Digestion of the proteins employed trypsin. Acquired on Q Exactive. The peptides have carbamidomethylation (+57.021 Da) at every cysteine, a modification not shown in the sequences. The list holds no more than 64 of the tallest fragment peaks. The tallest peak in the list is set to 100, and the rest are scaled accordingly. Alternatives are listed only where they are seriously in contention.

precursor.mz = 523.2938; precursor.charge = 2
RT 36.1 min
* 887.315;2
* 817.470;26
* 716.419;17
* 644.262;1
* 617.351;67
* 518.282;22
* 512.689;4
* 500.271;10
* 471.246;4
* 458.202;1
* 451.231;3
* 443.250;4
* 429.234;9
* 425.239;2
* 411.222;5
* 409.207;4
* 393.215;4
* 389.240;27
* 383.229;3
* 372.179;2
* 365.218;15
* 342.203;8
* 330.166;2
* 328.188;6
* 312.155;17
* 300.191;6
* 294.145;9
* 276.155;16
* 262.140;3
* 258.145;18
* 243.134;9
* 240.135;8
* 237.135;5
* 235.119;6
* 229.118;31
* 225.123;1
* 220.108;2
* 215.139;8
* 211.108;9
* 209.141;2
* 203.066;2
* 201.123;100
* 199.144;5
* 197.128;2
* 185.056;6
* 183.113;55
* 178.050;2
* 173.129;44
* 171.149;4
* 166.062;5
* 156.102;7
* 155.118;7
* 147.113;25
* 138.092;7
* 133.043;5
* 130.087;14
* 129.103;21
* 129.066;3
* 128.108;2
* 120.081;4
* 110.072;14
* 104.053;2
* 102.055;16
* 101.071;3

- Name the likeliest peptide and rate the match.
  EVTVVELEK, probability 99%

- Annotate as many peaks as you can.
  102.06 a1; 129.10 y1-18; 130.09 y1-17; 147.11 y1; 171.15 int VV-28; 199.14 int VV; 201.12 a2; 211.11 b2-18; 215.14 int EL-28; 225.12 int EL-18; 229.12 b2; 243.13 int EL; 258.15 y2-18; 276.16 y2; 300.19 int VTV; 312.16 b3-18; 328.19 int VVE; 330.17 b3; 342.20 int VEL; 372.18 int ELE; 389.24 y3; 411.22 b4-18; 429.23 b4; 471.25 int VELE; 500.27 y4-18; 518.28 y4; 617.35 y5; 716.42 y6; 817.47 y7

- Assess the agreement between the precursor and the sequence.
  The calculated m/z equals 523.2924; accordingly, the error equals +2.6 ppm.

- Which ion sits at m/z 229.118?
  m/z 229.118, ion b2, the first 2 residues (EV), charge 1+.

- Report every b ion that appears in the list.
  b2, b3 and b4.